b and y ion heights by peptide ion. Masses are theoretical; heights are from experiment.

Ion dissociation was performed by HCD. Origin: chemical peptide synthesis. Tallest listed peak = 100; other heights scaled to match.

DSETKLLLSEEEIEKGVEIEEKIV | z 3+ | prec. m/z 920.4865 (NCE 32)
118.086 [4] (y1+)
203.066 [25] (b2+)
231.170 [62] (y2+)
332.109 [31] (b3+)
359.265 [55] (y3+)
433.157 [70] (b4+)
488.308 [27] (y4+)
494.271 [6] (b9++)
558.793 [6] (b10++)
561.251 [27] (b5+)
572.335 [12] (y10++)
617.350 [13] (y5+)
623.314 [6] (b11++)
636.856 [4] (y11++)
674.336 [96] (b6+)
687.835 [8] (b12++)
693.398 [7] (y12++)
730.435 [6] (y6+)
744.377 [8] (b13++)
757.919 [4] (y13++)
787.420 [100] (b7+)
822.441 [4] (y14++)
859.477 [12] (y7+)
900.504 [71] (b8+)
930.478 [16] (y16++)
950.991 [17] (b17++)
958.546 [8] (y8+)
987.020 [16] (y17++)
987.536 [35] (b9+)
1043.562 [24] (y18++)
1072.054 [21] (b19++)
1100.104 [15] (y19++)
1116.578 [14] (b10+)
1136.576 [26] (b20++)
1143.662 [12] (y10+)
1164.151 [5] (y20++)
1201.097 [40] (b21++)
1245.621 [10] (b11+)
1265.145 [20] (b22++)
1272.705 [9] (y11+)
1374.663 [22] (b12+)
1487.748 [6] (b13+)

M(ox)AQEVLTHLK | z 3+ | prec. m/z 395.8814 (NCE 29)
147.113 [12] (y1+)
199.132 [7] (y3++)
219.080 [12] (b2+)
249.655 [11] (y4++)
260.197 [25] (y2+)
306.197 [19] (y5++)
347.138 [24] (b3+)
355.732 [5] (y6++)
397.256 [38] (y3+)
476.181 [37] (b4+)
498.303 [100] (y4+)
575.249 [7] (b5+)
611.388 [68] (y5+)
710.456 [12] (y6+)
839.499 [9] (y7+)

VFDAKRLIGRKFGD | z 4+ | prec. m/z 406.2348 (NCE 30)
134.045 [8] (y1+)
191.066 [1] (y2+)
247.144 [2] (b2+)
396.722 [1] (y7++)
420.923 [46] (y11+++)
453.264 [5] (y8++)
459.265 [53] (y12+++)
466.230 [2] (y4+)
508.288 [100] (y13+++)
531.314 [4] (y9++)
595.362 [13] (y10++)
630.880 [58] (y11++)
679.352 [9] (y6+)
688.394 [58] (y12++)
792.436 [1] (y7+)

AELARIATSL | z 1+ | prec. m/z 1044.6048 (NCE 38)
201.087 [79] (b2+)
219.134 [7] (y2+)
314.171 [100] (b3+)
320.182 [5] (y3+)
385.208 [40] (b4+)
541.309 [62] (b5+)
660.404 [5] (y6+)
725.430 [7] (b7+)
731.441 [22] (y7+)
826.478 [10] (b8+)
844.525 [47] (y8+)
913.510 [12] (b9+)

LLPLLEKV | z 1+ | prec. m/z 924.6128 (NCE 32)
227.175 [12] (b2+)
246.181 [17] (y2+)
324.228 [65] (b3+)
375.224 [14] (y3+)
437.312 [32] (b4+)
488.308 [20] (y4+)
550.396 [16] (b5+)
601.392 [3] (y5+)
679.439 [13] (b6+)
698.445 [100] (y6+)
811.529 [5] (y7+)

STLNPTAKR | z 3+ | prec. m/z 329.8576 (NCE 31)
175.119 [39] (y1+)
187.629 [1] (y3++)
189.087 [13] (b2+)
238.153 [3] (y4++)
286.679 [63] (y5++)
303.214 [5] (y2+)
343.701 [14] (y6++)
374.251 [25] (y3+)
400.243 [1] (y7++)
475.299 [27] (y4+)
572.352 [100] (y5+)
686.394 [21] (y6+)

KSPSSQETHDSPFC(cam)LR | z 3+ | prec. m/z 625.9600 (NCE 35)
157.097 [27] (b3++)
175.119 [49] (y1+)
216.134 [19] (b2+)
288.203 [11] (y2+)
346.681 [5] (y5++)
448.234 [8] (y3+)
516.240 [22] (y8++)
549.247 [8] (b10++)
566.764 [11] (y9++)
692.355 [59] (y5+)
738.830 [30] (y12++)
779.387 [95] (y6+)
782.346 [54] (y13++)
830.873 [100] (y14++)
874.389 [41] (y15++)
894.414 [81] (y7+)
1031.473 [35] (y8+)
1132.520 [27] (y9+)
1261.563 [14] (y10+)

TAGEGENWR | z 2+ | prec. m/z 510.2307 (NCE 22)
173.092 [55] (b2+)
175.119 [3] (y1+)
230.114 [8] (b3+)
331.156 [4] (y5++)
359.156 [15] (b4+)
361.198 [3] (y2+)
424.188 [17] (y7++)
459.707 [14] (y8++)
475.241 [6] (y3+)
604.284 [4] (y4+)
661.305 [40] (y5+)
790.348 [10] (y6+)
847.369 [100] (y7+)
918.406 [4] (y8+)